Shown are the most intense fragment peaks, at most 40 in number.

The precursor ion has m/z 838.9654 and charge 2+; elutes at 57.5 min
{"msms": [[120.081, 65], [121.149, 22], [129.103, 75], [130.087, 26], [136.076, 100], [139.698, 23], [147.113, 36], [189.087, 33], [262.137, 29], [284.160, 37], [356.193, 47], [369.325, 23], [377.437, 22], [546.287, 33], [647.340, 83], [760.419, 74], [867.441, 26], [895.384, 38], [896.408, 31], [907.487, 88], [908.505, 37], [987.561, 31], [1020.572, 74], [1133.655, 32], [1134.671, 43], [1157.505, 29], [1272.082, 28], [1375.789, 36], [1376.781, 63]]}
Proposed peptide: STIGGQLLFLTGQVDK 99%
Calculated mass: 1675.9145 Da
Bond coverage: 9 of 15
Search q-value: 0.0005
Stretches of unproven order: S1-T2, I3-Q6, G12-V14
Explained peaks:
| m/z | ion |
|---|---|
| 120.081 | immonium F |
| 129.103 | y1-H2O |
| 130.087 | y1-NH3 |
| 147.113 | y1 |
| 189.087 | b2 |
| 262.137 | y2 |
| 284.160 | b3-H2O |
| 356.193 | internal-IGGQ |
| 546.287 | y5 |
| 647.340 | y6 |
| 760.419 | y7 |
| 907.487 | y8 |
| 1020.572 | y9 |
| 1133.655 | y10 |

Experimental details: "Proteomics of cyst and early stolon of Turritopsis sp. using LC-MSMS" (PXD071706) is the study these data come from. Experimental condition: organism: Turritopsis sp; material: cyst; treatment: mechanical injury. Enzymatic digestion was performed using trypsin. For these measurements the instrument was LTQ Orbitrap and fragmentation was done by HCD.